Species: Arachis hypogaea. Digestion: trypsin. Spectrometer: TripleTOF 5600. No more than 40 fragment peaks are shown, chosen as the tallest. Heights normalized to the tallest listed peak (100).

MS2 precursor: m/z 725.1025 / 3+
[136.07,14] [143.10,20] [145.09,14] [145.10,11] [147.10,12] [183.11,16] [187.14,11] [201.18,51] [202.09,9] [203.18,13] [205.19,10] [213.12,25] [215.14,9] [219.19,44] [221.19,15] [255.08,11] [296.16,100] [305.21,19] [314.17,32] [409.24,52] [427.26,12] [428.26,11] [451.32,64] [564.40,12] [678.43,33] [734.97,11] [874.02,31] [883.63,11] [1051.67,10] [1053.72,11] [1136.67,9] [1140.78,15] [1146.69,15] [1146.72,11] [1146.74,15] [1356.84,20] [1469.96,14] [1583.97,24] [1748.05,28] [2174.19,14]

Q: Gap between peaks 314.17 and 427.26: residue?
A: Taking the difference yields 113.09, in agreement with leucine or isoleucine (L/I), residue mass 113.08.

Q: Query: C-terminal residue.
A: Lysine, written K.

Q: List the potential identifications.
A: [Acetyl]-AVTLYDLGSASGLK[iTRAQ8plex]K[iTRAQ8plex]
Est. probability: 99%

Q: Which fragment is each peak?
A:
136.07 immonium Y
213.12 b2
296.16 b3-H2O
314.17 b3
409.24 b4-H2O
427.26 b4
451.32 y1
678.43 y8++
734.97 y9++
874.02 y11++
883.63 y2
1053.72 y4
1140.78 y5
1583.97 y10

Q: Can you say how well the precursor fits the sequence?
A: With a calculated m/z of 725.0945, the error comes to +11.1 ppm.

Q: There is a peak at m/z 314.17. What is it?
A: The peak at m/z 314.17 is the ion b3, which here means the first 3 residues (AVT), charge 1+.

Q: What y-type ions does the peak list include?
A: y1, y2, y4, y5, y8, y9, y10 and y11.

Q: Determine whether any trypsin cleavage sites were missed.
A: The missed-cleavage count is 1, with no cut after K14.